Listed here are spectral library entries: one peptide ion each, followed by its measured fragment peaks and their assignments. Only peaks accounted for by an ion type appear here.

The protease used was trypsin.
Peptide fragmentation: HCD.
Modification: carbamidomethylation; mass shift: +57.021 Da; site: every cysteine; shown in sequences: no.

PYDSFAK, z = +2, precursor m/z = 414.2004
147.113|100 (y1)
218.150|59 (y2)
233.128|68 (a2)
261.123|17 (b2)
365.218|17 (y3)
376.151|29 (b3)
452.248|41 (y4)
567.276|56 (y5)
730.340|85 (y6)
Certainty: high, 99%

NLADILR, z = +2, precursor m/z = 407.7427
158.092|4 (y1-NH3)
175.119|26 (y1)
200.139|70 (a2)
201.123|5 (int(DI-CO))
211.107|5 (b2-NH3)
228.134|13 (b2)
229.118|2 (int(DI))
271.176|11 (a3)
282.146|2 (b3-NH3)
288.203|15 (y2)
299.172|4 (b3)
300.154|8 (int(LAD))
384.261|2 (y3-NH3)
401.287|42 (y3)
499.289|3 (y4-NH3)
516.313|34 (y4)
587.350|100 (y5)
700.437|7 (y6)
Certainty: high, 99%

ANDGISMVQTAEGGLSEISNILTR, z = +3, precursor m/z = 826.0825
169.061|11 (b2-NH3)
175.119|12 (y1)
186.087|17 (b2)
201.123|5 (int(IS))
217.082|13 (int(SE))
228.135|5 (int(VQ))
258.145|4 (int(GIS))
276.167|26 (y2)
301.115|5 (b3)
302.136|4 (int(TAE))
315.165|5 (int(ISN))
341.111|5 (b4-NH3)
358.136|17 (b4)
389.251|28 (y3)
443.227|14 (a5)
471.218|10 (b5)
540.243|4 (b6-H2O)
616.381|24 (y5)
672.272|4 (b7-NH3)
689.295|4 (b7)
703.410|100 (y6)
771.336|4 (b8-NH3)
788.359|5 (b8)
816.494|67 (y7)
899.392|4 (b9-NH3)
945.540|42 (y8)
1014.566|4 (y9-H2O)
1015.563|4 (y9-H2O 13C)
1032.568|99 (y9)
1202.673|13 (y11)
1259.684|34 (y12)
1313.579|5 (b14-H2O)
1371.714|6 (y13-NH3)
1388.740|14 (y13)
Certainty: high, 99%

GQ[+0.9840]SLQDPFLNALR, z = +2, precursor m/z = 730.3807
159.077|4 (a2)
173.128|9 (int(SL-CO))
175.119|9 (y1)
187.071|15 (b2)
201.123|11 (int(SL))
213.087|2 (int(DP))
228.136|2 (int(LN))
242.150|9 (int(LQ))
244.092|6 (int(QD))
256.093|18 (b3-H2O)
274.103|18 (b3)
329.183|3 (int(SLQ))
359.240|3 (y3)
369.174|9 (b4-H2O)
415.748|2 (y7²⁺)
473.282|12 (y4)
586.368|6 (y5)
813.465|7 (y7-NH3)
830.488|100 (y7)
945.518|31 (y8)
1056.558|10 (y9-NH3)
1073.571|22 (y9)
Certainty: high, 98%

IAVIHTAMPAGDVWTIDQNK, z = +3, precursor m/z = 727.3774
141.102|8 (int(PA-CO))
147.113|10 (y1)
157.134|7 (a2)
159.092|59 (imm W)
169.097|20 (int(PA))
185.128|10 (b2)
187.144|6 (int(TI-CO))
197.129|7 (int(TI-H2O))
215.139|11 (int(TI))
216.098|6 (int(DQ-CO))
226.119|8 (int(PAG))
244.093|8 (int(DQ))
261.156|24 (y2)
284.196|9 (b3)
288.134|8 (int(WT))
341.145|60 (int(PAGD))
372.188|22 (y3-NH3)
389.213|20 (y3)
504.240|57 (y4)
534.343|6 (b5)
617.325|51 (y5)
635.392|21 (b6)
688.420|12 (b7-H2O)
706.434|37 (b7)
718.375|85 (y6)
819.453|8 (b8-H2O)
837.465|100 (b8)
887.436|9 (y7-NH3)
904.450|97 (y7)
1177.607|65 (b12)
1276.668|29 (b13)
Certainty: high, 99%